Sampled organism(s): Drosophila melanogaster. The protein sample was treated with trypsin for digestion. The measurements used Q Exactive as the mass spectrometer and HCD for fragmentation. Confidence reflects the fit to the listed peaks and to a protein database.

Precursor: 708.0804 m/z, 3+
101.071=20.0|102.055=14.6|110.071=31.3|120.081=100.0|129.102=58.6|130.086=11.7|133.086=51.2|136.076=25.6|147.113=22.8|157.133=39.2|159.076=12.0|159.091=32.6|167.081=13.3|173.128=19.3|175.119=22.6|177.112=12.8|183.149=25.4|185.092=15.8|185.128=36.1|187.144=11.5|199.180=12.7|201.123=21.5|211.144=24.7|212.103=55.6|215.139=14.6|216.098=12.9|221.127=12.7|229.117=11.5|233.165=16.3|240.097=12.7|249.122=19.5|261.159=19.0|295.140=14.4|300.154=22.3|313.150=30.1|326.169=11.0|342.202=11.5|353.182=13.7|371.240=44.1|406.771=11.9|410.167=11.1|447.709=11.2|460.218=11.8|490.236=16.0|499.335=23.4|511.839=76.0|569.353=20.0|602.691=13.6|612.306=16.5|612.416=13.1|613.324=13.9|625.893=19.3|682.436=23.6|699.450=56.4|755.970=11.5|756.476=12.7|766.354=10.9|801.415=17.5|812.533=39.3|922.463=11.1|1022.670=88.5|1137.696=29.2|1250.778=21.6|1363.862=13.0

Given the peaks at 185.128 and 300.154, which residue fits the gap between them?
That is a gap of 115.026, so it matches aspartate (D) (residue mass 115.027).

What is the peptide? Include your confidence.
LADPNTFLLDPLLSLKPVR (0.99)

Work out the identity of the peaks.
F immonium: 120.081
y(9): 1022.670
y(9) 2+: 511.839
y(6): 699.450
internal PN: 212.103
y(3): 371.240
y(7): 812.533
a(2): 157.133
b(2): 185.128
internal PNT: 313.150
y(10): 1137.696
internal PL-CO: 183.149
internal PL: 211.144
y(12) 2+: 682.436
y(4): 499.335
y(1): 175.119
b(3): 300.154
y(11): 1250.778
internal LS: 201.123
y(10) 2+: 569.353
internal TF: 249.122
internal LS-CO: 173.128
y(11) 2+: 625.893
internal FL: 261.159
internal FL-CO: 233.165
internal PNT-H2O: 295.140
y(5): 612.416
y(12): 1363.862
internal NT: 216.098
internal TF-CO: 221.127
y(13) 2+ isotope: 756.476
y(7) 2+: 406.771
internal PNTF: 460.218
internal LD: 229.117
internal LLD: 342.202
y(13) 2+: 755.970
internal LDP: 326.169

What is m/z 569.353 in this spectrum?
The signal at m/z 569.353 is annotated y(10) 2+: the last 10 residues (DPLLSLKPVR), charge 2+.

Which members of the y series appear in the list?
y1, y3, y4, y5, y6, y7, y9, y10, y11, y12 and y13.